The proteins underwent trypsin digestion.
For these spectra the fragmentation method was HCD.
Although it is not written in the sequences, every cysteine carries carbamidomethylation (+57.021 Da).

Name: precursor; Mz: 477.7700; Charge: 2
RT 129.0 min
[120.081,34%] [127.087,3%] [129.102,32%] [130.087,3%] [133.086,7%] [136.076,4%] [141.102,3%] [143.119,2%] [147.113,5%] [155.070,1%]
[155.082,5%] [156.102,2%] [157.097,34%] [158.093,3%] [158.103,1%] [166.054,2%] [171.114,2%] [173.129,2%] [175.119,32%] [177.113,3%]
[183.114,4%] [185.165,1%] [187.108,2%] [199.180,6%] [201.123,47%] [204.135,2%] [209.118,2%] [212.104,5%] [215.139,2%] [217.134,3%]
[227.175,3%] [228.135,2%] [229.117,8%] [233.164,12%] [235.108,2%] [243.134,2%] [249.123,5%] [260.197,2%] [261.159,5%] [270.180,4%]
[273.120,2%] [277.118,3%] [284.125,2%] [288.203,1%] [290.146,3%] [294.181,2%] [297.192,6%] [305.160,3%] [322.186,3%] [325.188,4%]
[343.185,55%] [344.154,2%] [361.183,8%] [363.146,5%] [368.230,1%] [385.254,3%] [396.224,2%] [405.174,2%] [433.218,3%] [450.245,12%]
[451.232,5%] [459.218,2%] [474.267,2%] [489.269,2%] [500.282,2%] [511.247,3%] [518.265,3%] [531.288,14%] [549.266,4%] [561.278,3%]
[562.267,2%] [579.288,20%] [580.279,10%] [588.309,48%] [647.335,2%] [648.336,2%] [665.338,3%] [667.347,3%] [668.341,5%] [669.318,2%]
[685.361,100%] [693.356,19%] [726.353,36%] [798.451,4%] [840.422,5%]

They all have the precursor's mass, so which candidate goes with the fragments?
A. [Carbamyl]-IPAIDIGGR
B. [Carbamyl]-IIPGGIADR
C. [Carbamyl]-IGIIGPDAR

The peptide is [Carbamyl]-IIPGGIADR (B).

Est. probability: 0.99
Fragment ions: y7 = 685.361, y7^2+ = 343.185, y6 = 588.309, b1 = 157.097, a1 = 129.102, y1 = 175.119, y5 = 531.288, y3 = 361.183, internal-PGG = 212.104, internal-PG = 155.082, y7-NH3 = 668.341, internal-IPGG = 325.188, y8 = 798.451, b2 = 270.180, y7-H2O = 667.347, y1-NH3 = 158.093, internal-PGGIAD = 511.247, internal-PG-CO = 127.087, y2 = 290.146, internal-GGI = 228.135, internal-GI-CO = 143.119, y4 = 474.267, internal-PGGIA = 396.224, y3-NH3 = 344.154, y2-NH3 = 273.120, internal-GI = 171.114